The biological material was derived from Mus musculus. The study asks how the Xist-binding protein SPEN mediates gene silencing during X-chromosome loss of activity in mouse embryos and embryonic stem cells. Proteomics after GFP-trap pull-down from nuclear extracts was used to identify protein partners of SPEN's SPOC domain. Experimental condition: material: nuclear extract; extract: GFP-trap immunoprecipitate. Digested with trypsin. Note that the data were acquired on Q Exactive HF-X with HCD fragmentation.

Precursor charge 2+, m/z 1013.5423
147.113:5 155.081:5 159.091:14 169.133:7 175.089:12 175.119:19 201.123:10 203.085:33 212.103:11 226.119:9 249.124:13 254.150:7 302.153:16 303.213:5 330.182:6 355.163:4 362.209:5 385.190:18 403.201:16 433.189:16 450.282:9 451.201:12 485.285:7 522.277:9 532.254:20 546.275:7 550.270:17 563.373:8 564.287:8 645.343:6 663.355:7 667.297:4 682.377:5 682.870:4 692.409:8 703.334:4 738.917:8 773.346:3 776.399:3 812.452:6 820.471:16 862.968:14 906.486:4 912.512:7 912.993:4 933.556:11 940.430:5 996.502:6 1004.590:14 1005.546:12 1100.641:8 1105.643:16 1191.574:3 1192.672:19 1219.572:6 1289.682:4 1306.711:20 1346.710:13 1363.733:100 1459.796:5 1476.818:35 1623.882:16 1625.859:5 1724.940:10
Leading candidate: MAVTFIGNSTAIQELFKR
Assignment confidence: almost certain, 99%
Modified residues: none
Error: -0.8 ppm
Explained intensity: 74%
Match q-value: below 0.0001
From protein: Tubulin beta-5 chain (Tubb5, P99024)
Residues: 363-380
Observed mass: 2025.070 Da
Explained peaks:
175.089 a2
175.119 y1
201.123 VT internal
203.085 b2
249.124 TF internal
302.153 b3
303.213 y2
362.209 TFI internal
385.190 b4-18
403.201 b4
450.282 y3
522.277 a5
532.254 b5-18
550.270 b5
563.373 y4
645.343 b6-18
663.355 b6
682.377 y12^2+
692.409 y5
738.917 y13^2+
812.452 y14^2+
820.471 y6
862.968 y15^2+
912.512 y16^2+
933.556 y7
1004.590 y8
1105.643 y9
1192.672 y10
1289.682 y11-17
1306.711 y11
1346.710 y12-17
1363.733 y12
1459.796 y13-17
1476.818 y13
1623.882 y14
1724.940 y15